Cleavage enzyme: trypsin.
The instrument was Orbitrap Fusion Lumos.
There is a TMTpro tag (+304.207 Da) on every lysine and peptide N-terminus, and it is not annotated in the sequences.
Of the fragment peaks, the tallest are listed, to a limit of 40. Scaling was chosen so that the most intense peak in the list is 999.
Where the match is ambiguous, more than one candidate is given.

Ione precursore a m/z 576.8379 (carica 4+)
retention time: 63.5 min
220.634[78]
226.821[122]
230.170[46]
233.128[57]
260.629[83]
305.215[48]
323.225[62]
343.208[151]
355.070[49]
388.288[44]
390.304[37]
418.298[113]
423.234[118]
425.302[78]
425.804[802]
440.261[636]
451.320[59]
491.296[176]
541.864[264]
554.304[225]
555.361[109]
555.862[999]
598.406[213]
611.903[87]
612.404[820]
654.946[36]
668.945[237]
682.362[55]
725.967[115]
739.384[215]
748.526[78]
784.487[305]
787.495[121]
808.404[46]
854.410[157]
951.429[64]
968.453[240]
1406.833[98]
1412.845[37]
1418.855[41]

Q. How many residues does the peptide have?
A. 15 amino acid residues.

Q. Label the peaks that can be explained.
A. 343.208 = y3; 440.261 = y4; 220.634 = y4^2+; 554.304 = y5; 682.362 = y6; 739.384 = y7; 854.410 = y8; 968.453 = y9; 418.298 = b1; 425.804 = b2^2+; 555.862 = b4^2+; 612.404 = b5^2+; 668.945 = b6^2+; 725.967 = b7^2+; 423.234 = y4-NH3; 951.429 = y9-NH3; 390.304 = a1; 305.215 = cleaved tag

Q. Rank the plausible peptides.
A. IKPYLLNN[+0.9840]GQNPPAR
How sure: 0.99
Not ruled out: none found

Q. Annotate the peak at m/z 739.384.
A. The annotation at m/z 739.384 is y7, which stands for the last 7 residues (GQNPPAR), charge 1+.

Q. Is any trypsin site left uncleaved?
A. Missed cleavages: none.

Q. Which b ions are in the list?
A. b1, b2, b4, b5, b6 and b7.

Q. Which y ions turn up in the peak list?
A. y3, y4, y5, y6, y7, y8 and y9.